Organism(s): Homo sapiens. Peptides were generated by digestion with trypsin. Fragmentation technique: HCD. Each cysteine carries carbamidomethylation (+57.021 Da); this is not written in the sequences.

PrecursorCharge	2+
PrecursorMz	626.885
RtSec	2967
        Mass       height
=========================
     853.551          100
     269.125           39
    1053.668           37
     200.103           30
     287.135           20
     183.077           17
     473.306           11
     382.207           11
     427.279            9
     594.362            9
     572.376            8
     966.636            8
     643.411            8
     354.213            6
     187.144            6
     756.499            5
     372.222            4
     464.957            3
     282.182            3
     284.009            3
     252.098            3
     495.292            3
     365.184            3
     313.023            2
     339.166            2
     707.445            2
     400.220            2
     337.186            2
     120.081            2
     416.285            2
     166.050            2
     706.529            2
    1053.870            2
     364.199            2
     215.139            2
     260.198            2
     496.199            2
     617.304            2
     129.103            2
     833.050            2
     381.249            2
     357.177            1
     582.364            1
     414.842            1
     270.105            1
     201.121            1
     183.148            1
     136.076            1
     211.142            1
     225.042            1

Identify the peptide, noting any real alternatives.
AQSLPLAVGGVLK
Match probability: 99%
Lower-ranked matches: none found

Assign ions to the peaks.
- 129.103: y1-H2O
- 183.077: b2-NH3
- 183.148: internal-LP-CO
- 200.103: b2
- 201.121: internal-SL
- 211.142: internal-LP
- 260.198: y2
- 269.125: b3-H2O
- 270.105: b3-NH3
- 282.182: internal-PLA
- 287.135: b3
- 372.222: a4
- 381.249: internal-PLAV
- 382.207: b4-H2O
- 400.220: b4
- 416.285: y4
- 427.279: y9++
- 473.306: y5
- 495.292: internal-PLAVGG
- 572.376: y6
- 582.364: y12-H2O++
- 643.411: y7
- 756.499: y8
- 853.551: y9
- 966.636: y10
- 1053.668: y11